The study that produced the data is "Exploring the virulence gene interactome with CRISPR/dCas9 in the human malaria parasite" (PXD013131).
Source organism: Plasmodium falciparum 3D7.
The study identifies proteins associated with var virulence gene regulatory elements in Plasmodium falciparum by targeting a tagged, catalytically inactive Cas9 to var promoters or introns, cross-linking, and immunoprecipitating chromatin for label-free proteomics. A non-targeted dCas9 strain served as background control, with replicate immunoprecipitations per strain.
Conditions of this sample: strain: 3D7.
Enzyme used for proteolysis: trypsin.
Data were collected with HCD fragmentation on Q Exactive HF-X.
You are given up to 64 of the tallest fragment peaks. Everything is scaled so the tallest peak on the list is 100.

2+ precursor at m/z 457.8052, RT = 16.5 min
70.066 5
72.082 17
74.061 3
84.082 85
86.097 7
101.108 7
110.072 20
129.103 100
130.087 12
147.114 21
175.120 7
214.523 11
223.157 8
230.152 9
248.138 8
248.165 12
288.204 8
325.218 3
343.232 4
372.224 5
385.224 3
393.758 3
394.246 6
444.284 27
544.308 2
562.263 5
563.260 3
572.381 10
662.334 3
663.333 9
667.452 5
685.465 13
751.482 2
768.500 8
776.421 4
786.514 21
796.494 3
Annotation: 147.114 is y1, 248.165 is y2, 444.284 is y4, 572.381 is y5, 685.465 is y6, 786.514 is y7, 393.758 is y7++, 230.152 is b2, 343.232 is b3, 667.452 is b6, 768.500 is b7, 129.103 is y1-H2O, 130.087 is y1-NH3, 751.482 is b7-NH3, 101.108 is a1, 70.066 is immonium P, 72.082 is immonium V, 74.061 is immonium T, 84.082 is immonium K-NH3, 86.097 is immonium L/I
Hits:
1) KTLKPVTK (confidence 0.99)
Modifications: none | Monoisotopic mass: 913.5961 Da | Share of listed intensity explained: 77% | Bonds covered: 6 of 7 | Protein's organism: Plasmodium falciparum